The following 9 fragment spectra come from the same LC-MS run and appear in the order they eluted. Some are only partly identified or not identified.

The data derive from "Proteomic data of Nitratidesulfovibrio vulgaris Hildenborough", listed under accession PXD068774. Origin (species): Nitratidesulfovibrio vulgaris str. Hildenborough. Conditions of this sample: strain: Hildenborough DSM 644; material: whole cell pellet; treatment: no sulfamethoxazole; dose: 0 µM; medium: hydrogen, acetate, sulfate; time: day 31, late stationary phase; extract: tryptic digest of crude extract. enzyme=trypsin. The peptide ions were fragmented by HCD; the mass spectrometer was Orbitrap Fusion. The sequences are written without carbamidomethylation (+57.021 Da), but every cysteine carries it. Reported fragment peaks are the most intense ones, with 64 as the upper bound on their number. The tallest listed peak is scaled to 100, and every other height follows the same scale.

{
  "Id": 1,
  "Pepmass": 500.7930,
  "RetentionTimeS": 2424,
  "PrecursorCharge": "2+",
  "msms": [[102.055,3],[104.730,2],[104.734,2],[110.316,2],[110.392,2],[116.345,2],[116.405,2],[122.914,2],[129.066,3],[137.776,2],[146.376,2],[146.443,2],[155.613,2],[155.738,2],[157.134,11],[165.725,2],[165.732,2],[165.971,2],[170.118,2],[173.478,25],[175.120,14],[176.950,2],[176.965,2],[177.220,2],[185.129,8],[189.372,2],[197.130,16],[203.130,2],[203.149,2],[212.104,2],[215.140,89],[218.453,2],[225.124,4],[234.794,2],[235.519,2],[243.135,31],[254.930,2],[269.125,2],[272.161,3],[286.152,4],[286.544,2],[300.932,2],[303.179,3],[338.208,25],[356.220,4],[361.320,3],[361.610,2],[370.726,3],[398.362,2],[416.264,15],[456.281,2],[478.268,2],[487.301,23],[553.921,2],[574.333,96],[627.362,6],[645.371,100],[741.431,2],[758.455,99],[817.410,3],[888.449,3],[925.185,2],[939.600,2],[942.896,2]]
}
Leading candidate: EILASAIQR
Certainty: near certain
Marked peaks: 175.120 y1 +R, 303.179 y2 +Q, 416.264 y3 +I, 487.301 y4 +A, 574.333 y5 +S, 645.371 y6 +A, 758.455 y7 +L, 243.135 b2 +EI, 356.220 b3 +L, 286.152 y2-NH3, 627.362 y6-H2O, 741.431 y7-NH3, 370.726 y7-H2O²⁺, 225.124 b2-H2O, 338.208 b3-H2O, 102.055 a1, 215.140 a2, 157.134 internal LA-CO, 185.129 internal LA, 272.161 internal LAS

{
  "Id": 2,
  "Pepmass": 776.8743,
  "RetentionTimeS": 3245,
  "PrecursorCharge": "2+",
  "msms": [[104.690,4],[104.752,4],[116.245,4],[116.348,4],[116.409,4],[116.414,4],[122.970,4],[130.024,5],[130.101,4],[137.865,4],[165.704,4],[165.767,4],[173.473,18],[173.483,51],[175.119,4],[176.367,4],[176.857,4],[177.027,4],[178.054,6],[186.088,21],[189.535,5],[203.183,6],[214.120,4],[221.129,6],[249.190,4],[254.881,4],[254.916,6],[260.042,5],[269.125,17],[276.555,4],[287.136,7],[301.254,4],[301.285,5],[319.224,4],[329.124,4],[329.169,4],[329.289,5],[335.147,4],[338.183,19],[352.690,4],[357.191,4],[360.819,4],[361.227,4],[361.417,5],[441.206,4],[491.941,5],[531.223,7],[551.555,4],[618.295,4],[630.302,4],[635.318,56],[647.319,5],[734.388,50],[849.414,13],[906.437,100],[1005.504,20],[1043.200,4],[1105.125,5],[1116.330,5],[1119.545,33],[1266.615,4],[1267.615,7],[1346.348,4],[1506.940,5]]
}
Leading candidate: GQTFNVGDVPAEYR
Certainty: near certain
Marked peaks: 175.119 y1 +R, 338.183 y2 +Y, 635.318 y5 +PAE, 734.388 y6 +V, 849.414 y7 +D, 906.437 y8 +G, 1005.504 y9 +V, 1119.545 y10 +N, 1266.615 y11 +F, 186.088 b2 +GQ, 287.136 b3 +T, 647.319 b6 +FNV, 618.295 y5-NH3, 269.125 b3-H2O, 531.223 b5-NH3, 214.120 internal NV

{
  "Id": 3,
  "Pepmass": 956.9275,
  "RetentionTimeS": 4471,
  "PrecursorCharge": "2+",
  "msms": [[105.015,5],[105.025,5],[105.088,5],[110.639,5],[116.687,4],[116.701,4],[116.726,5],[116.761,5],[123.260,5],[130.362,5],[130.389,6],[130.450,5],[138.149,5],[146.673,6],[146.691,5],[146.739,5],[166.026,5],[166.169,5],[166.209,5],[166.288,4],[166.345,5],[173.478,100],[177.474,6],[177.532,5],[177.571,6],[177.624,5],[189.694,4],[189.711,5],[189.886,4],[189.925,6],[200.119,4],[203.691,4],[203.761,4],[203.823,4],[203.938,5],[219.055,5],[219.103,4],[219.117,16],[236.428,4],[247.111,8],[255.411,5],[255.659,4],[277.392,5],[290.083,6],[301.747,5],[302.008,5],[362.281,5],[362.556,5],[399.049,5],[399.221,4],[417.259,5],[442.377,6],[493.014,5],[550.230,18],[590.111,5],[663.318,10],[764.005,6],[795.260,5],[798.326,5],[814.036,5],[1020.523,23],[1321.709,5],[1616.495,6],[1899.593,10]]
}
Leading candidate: M(+15.99)VCELDEPFILCNEK
Certainty: very likely
Marked peaks: 550.230 y4, 663.318 y5 +L, 1020.523 y8 +PFI, 247.111 b2 +M(+15.99)V, 219.117 a2

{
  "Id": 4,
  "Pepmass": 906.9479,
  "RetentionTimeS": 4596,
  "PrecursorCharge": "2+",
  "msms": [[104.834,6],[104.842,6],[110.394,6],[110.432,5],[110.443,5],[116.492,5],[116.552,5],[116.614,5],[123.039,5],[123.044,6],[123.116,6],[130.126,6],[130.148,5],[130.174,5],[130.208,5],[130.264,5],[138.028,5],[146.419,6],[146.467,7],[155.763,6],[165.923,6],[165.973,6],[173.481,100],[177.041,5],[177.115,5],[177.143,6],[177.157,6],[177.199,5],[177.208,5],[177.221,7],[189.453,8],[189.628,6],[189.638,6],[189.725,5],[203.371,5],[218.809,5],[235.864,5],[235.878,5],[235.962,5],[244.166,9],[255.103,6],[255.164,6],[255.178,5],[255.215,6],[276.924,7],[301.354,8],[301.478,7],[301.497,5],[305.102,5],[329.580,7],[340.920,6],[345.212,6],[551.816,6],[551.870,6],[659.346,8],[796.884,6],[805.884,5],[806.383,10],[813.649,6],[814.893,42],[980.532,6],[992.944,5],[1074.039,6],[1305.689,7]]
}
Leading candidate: ALPGNGPVEGFDWGATPK
Certainty: toss-up
Marked peaks: 244.166 y2 +PK, 345.212 y3 +T, 659.346 y6 +WGA, 814.893 y16²⁺, 805.884 y16-H2O²⁺, 806.383 y16-NH3²⁺

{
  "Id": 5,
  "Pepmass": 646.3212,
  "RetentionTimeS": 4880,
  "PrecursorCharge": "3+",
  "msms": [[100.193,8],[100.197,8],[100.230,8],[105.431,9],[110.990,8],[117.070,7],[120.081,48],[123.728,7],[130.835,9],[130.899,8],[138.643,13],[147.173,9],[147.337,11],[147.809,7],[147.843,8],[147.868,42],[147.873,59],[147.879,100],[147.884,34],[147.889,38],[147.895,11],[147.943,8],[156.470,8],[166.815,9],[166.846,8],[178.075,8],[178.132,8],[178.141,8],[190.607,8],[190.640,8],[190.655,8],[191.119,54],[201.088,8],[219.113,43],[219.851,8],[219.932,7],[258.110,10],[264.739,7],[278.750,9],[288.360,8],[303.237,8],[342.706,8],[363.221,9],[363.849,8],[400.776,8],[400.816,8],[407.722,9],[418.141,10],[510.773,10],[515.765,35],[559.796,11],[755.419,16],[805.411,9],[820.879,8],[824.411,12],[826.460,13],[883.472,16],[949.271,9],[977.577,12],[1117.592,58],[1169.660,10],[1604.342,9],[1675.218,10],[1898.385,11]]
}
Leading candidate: AFACDAALPHGAPGQGGALR
Certainty: very likely
Marked peaks: 755.419 y8, 826.460 y9 +A, 883.472 y10 +G, 510.773 y11²⁺ +H, 1117.592 y12 +P, 824.411 y17²⁺, 219.113 b2 +AF, 191.119 a2, 258.110 internal DAA, 418.141 internal ACDA, 120.081 imm(F)

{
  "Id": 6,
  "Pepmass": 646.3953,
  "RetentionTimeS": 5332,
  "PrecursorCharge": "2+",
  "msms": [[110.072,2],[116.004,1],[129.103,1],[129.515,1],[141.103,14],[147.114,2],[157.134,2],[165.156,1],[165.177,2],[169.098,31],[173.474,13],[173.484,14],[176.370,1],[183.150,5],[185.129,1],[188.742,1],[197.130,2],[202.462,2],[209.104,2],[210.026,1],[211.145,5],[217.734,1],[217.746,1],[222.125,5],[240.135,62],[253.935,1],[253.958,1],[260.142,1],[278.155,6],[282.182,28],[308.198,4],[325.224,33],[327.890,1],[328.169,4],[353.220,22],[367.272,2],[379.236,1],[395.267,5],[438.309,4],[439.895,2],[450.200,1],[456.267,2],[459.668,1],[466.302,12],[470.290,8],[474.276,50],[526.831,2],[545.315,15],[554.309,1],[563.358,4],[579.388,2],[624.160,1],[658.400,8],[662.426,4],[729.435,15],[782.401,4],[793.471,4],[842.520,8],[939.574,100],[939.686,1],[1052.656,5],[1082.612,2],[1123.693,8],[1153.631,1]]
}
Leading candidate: APALPLALAPVMK
Certainty: near certain
Marked peaks: 147.114 y1 +K, 278.155 y2 +M, 474.276 y4 +PV, 545.315 y5 +A, 658.400 y6 +L, 729.435 y7 +A, 842.520 y8 +L, 939.574 y9 +P, 470.290 y9²⁺, 1052.656 y10 +L, 526.831 y10²⁺, 1123.693 y11 +A, 169.098 b2 +AP, 240.135 b3 +A, 353.220 b4 +L, 563.358 b6 +PL, 129.103 y1-H2O, 260.142 y2-H2O, 456.267 y4-H2O, 222.125 b3-H2O, 141.103 a2, 325.224 a4, 157.134 internal AL-CO, 183.150 internal LP-CO, 185.129 internal AL, 197.130 internal PV, 211.145 internal LP, 282.182 internal PAL, 328.169 internal PVM, 379.236 internal PALP, 395.267 internal ALPL, 466.302 internal PLALA

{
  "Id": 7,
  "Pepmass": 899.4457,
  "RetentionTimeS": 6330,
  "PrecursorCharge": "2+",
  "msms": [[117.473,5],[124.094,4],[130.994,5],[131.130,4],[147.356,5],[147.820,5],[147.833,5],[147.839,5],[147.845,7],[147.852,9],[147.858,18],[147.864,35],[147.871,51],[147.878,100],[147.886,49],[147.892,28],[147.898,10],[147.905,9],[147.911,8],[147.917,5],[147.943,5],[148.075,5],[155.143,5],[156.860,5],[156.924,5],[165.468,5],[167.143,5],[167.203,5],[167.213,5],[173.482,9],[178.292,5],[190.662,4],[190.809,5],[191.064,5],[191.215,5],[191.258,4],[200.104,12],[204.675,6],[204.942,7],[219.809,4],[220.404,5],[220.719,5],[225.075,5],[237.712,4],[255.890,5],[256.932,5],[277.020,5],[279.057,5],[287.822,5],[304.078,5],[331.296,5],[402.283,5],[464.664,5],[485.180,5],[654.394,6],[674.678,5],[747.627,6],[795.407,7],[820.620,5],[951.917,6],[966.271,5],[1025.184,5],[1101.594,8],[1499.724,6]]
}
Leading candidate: AQVPLSEMFGYATDLR
Certainty: toss-up
Marked peaks: 795.407 y7, 1499.724 y13, 200.104 b2 +AQ

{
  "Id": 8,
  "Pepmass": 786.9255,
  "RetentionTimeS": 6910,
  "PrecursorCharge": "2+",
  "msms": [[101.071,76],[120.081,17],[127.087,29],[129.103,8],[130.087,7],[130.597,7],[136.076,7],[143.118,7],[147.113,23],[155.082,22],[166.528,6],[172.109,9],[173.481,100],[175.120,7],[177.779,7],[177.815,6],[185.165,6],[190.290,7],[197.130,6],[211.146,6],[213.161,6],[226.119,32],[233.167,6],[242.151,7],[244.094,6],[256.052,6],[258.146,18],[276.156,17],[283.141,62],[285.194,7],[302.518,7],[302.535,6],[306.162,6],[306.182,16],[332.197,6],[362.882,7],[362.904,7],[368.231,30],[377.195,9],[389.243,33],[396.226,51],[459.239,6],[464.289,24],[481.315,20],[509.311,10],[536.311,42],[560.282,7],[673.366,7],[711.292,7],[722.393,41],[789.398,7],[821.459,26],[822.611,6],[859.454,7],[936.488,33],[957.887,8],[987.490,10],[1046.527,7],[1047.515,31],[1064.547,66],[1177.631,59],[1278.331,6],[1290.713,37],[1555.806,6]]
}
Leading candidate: GPQLLQDVWFLEK
Certainty: near certain
Marked peaks: 147.113 y1 +K, 276.156 y2 +E, 389.243 y3 +L, 536.311 y4 +F, 722.393 y5 +W, 821.459 y6 +V, 936.488 y7 +D, 1064.547 y8 +Q, 1177.631 y9 +L, 1290.713 y10 +L, 155.082 b2 +GP, 283.141 b3 +Q, 396.226 b4 +L, 509.311 b5 +L, 129.103 y1-H2O, 130.087 y1-NH3, 258.146 y2-H2O, 1046.527 y8-H2O, 1047.515 y8-NH3, 127.087 a2, 368.231 a4, 481.315 a5, 226.119 internal PQ, 242.151 internal QL, 244.094 internal QD, 101.071 imm(Q), 120.081 imm(F)

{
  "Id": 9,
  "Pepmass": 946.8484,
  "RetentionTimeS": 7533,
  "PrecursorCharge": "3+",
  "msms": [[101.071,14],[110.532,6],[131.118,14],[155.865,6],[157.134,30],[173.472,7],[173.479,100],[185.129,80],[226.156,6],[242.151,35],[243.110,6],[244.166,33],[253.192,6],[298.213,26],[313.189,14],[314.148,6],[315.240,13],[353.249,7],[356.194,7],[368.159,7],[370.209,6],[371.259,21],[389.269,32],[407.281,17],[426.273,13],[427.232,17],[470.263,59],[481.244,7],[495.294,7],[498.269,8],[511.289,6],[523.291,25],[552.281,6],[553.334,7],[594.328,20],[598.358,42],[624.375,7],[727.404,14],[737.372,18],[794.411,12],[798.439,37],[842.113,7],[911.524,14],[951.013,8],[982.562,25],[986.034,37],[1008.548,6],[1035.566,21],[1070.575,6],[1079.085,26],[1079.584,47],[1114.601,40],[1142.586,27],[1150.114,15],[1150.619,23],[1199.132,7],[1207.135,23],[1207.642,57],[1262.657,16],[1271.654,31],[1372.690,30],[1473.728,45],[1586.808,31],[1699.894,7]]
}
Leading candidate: IALQNAASVASLLLTTECAIAEKPEPK
Certainty: near certain
Marked peaks: 244.166 y2 +PK, 470.263 y4 +PE, 598.358 y5 +K, 727.404 y6 +E, 798.439 y7 +A, 911.524 y8 +I, 982.562 y9 +A, 1142.586 y10 +C, 1271.654 y11 +E, 1372.690 y12 +T, 1473.728 y13 +T, 737.372 y13²⁺, 1586.808 y14 +L, 1699.894 y15 +L, 986.034 y18²⁺ +ASL, 1035.566 y19²⁺ +V, 1079.085 y20²⁺ +S, 1114.601 y21²⁺ +A, 1150.114 y22²⁺ +A, 1207.135 y23²⁺ +N, 185.129 b2 +IA, 298.213 b3 +L, 426.273 b4 +Q, 226.156 y2-H2O, 1070.575 y20-NH3²⁺, 1262.657 y24-NH3²⁺, 523.291 b5-NH3, 594.328 b6-NH3, 1008.548 b11-H2O, 157.134 a2, 242.151 internal LQ, 243.110 internal QN, 313.189 internal ALQ, 314.148 internal QNA, 356.194 internal LQN, 427.232 internal ALQN, 101.071 imm(Q), 1079.584 y20²⁺ isotope, 1150.619 y22²⁺ isotope, 1207.642 y23²⁺ isotope